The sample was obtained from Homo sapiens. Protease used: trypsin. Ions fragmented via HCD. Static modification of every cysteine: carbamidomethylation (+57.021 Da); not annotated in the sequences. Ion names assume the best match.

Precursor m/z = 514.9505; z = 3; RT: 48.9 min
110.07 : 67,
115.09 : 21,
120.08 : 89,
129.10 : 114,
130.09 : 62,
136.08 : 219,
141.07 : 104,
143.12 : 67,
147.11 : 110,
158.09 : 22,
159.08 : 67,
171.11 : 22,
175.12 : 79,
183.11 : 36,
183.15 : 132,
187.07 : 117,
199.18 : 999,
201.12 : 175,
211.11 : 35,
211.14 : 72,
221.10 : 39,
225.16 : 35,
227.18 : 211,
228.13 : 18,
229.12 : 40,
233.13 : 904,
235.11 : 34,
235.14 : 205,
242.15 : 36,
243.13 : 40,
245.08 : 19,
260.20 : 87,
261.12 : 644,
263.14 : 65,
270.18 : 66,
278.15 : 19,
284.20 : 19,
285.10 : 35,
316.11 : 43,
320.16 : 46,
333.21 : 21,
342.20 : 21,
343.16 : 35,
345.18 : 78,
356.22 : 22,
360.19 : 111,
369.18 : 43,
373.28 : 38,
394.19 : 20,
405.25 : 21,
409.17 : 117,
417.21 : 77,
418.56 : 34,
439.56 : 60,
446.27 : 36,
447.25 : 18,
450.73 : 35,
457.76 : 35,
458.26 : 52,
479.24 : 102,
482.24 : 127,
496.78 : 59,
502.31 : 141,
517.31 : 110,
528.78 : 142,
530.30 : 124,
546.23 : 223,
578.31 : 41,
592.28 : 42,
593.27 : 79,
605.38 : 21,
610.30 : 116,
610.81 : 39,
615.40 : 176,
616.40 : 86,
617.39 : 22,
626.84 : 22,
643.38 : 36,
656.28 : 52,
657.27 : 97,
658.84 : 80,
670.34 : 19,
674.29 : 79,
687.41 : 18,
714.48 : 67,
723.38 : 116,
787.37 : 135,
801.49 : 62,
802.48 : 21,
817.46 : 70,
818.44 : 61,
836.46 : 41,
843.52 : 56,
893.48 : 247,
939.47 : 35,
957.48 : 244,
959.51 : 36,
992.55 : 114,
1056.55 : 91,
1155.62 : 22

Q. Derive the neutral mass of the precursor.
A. Applying (m/z − 1.00728) × 3 yields 1541.830 Da.

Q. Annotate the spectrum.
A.
147.11,y1
409.17,y3
546.23,y4
674.29,y5
787.37,y6
394.19,y6++
450.73,y7++
957.48,y8
479.24,y8++
1056.55,y9
528.78,y9++
658.84,y11++
439.56,y11+++
227.18,b2
643.38,b6
129.10,y1-H2O
130.09,y1-NH3
345.18,y3-CH4SO
482.24,y4-CH4SO
656.28,y5-H2O
657.27,y5-NH3
723.38,y6-CH4SO
836.46,y7-CH4SO
893.48,y8-CH4SO
939.47,y8-H2O
447.25,y8-CH4SO++
992.55,y9-CH4SO
496.78,y9-CH4SO++
1155.62,y10-CH4SO
626.84,y11-CH4SO++
199.18,a2
270.18,int VGL
284.20,int GLL
320.16,int YVG
360.19,int PYV
417.21,int PYVG
530.30,int PYVGL
110.07,Imm-H
136.08,Imm-Y

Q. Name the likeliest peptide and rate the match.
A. LLPYVGLLQHM[Oxidation]DK (near certain)